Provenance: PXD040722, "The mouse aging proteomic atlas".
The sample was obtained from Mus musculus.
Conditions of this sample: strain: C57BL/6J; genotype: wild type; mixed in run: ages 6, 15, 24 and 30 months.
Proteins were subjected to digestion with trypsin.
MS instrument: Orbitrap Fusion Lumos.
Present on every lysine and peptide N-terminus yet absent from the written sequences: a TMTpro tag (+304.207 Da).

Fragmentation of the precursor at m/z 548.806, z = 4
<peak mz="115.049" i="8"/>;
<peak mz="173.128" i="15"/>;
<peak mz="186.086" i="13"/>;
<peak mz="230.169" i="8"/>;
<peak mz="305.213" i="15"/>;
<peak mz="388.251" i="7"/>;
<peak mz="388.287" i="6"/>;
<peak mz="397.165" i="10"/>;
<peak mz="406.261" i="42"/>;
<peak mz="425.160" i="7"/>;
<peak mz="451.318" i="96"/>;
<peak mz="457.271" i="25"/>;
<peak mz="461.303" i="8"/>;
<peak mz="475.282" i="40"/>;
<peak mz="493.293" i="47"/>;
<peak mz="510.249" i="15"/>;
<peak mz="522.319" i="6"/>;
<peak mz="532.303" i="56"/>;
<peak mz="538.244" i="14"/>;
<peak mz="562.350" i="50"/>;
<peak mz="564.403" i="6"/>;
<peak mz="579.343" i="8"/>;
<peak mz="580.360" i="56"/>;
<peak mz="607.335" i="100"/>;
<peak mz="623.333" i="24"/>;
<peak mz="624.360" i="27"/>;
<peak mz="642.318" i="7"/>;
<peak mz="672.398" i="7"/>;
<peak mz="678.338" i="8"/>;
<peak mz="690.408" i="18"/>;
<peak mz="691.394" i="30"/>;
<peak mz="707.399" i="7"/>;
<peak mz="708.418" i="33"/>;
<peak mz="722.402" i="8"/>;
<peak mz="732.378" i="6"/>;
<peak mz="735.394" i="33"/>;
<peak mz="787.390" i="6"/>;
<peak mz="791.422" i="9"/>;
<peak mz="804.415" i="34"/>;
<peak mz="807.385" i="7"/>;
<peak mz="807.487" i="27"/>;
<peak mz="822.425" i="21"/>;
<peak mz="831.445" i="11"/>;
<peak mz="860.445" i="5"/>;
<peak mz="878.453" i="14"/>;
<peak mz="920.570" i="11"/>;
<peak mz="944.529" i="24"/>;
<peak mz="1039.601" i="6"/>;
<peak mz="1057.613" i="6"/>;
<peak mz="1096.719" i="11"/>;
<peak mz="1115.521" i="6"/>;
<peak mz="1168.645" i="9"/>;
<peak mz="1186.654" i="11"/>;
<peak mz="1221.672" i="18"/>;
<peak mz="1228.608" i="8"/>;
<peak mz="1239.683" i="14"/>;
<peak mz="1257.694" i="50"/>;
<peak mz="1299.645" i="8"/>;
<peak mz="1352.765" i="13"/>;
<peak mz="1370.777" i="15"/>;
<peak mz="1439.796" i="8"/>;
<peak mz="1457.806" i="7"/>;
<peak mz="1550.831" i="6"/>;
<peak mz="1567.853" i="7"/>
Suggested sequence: TSGGQSLAELIVQEK, carrying an aluminium ion in place of three protons (+23.958 Da) at an undetermined site
Confidence: fairly high
Other contenders: none
Protein match: Myosin-binding protein C, cardiac-type (Mybpc3, O70468)
Residues: 525-539
Protein's organism: Mus musculus
Precursor neutral mass: 2191.195 Da
Matched peaks: 607.335 b4, 451.318 y1, 580.360 y2, 532.303 b3-H2O, 562.350 y2-H2O, 1257.694 y8, 493.293 b2, 406.261 b1, 475.282 b2-H2O, 804.415 b6-H2O, 708.418 y3, 735.394 b5, 691.394 y3-NH3, 807.487 y4, 822.425 b6, 690.408 y3-H2O, 1370.777 y9, 305.213 intact tag, 1239.683 y8-H2O, 1352.765 y9-H2O, 186.086 int GQ, 920.570 y5, 1186.654 y7, 1168.645 y7-H2O, 579.343 a4, 1439.796 y10-H2O, 115.049 int GG, 707.399 a5, 1567.853 y11-H2O, 1457.806 y10, 425.160 int SLAE[Cation:Al], 522.319 a3